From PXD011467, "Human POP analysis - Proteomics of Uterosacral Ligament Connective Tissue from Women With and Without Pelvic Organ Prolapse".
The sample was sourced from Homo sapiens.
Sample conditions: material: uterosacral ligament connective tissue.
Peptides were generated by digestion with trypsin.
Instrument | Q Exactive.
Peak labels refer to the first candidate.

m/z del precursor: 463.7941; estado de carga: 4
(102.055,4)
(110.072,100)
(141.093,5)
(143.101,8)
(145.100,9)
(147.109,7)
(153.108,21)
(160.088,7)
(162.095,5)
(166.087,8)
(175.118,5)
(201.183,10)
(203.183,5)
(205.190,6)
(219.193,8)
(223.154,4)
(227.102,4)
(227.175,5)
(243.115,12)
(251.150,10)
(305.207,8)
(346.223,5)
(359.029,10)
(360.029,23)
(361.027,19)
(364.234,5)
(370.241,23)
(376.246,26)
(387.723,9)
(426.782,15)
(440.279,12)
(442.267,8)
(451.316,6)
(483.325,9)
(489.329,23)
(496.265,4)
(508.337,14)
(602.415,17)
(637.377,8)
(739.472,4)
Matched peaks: y1 at 451.316, y2 at 508.337, y3 at 637.377, y4 2+ at 387.723, b1 at 376.246, b2 at 489.329, b3 at 602.415, b4 at 739.472, b4 2+ at 370.241, b5 2+ at 426.782, b6 2+ at 483.325, int. LH-CO at 223.154, int. LL at 227.175, int. LH at 251.150, int. LLH at 364.234, immonium E at 102.055, immonium H at 110.072
Peptide: [iTRAQ8plex]-ALLHLLLHEGK[iTRAQ8plex] (99%)
PTMs: an iTRAQ 8-plex tag on the N-terminus and an iTRAQ 8-plex tag on K11
Formula: C72[13C]14H146N22[15N]2O20
Calculated mass: 1851.1556 Da
Precursor error: -4.5 ppm
Share of listed intensity explained: 57%
Cleavage: one end was not made by the enzyme